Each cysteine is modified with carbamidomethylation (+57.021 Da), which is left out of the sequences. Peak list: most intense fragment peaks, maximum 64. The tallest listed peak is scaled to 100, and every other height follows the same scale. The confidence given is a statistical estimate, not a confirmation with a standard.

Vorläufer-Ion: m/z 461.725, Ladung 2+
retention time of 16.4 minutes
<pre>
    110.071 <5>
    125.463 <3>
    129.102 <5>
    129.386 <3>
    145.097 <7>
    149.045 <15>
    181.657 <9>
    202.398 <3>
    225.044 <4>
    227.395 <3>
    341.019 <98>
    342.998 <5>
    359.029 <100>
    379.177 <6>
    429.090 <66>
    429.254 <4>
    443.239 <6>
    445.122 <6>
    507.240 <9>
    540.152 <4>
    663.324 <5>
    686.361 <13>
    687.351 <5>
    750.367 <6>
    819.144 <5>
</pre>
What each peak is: y3 379.18, y4 507.24, y6 663.32, y7 750.37, y4-CH4SO 443.24, y7-CH4SO 686.36, a2 145.10
Rank 1: ATSGVQGM[Oxidation]R
Estimated confidence: 0.90
PTMs: oxidation on M8; Calculated mass: 921.4338 Da; Species: Mycobacterium tuberculosis; Observed mass: 921.435 Da

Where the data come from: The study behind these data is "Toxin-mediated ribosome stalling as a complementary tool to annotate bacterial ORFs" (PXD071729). The sample originates from Mycobacterium tuberculosis H37Rv. Protein cleavage by trypsin. Mass spectrometer used: Orbitrap Eclipse.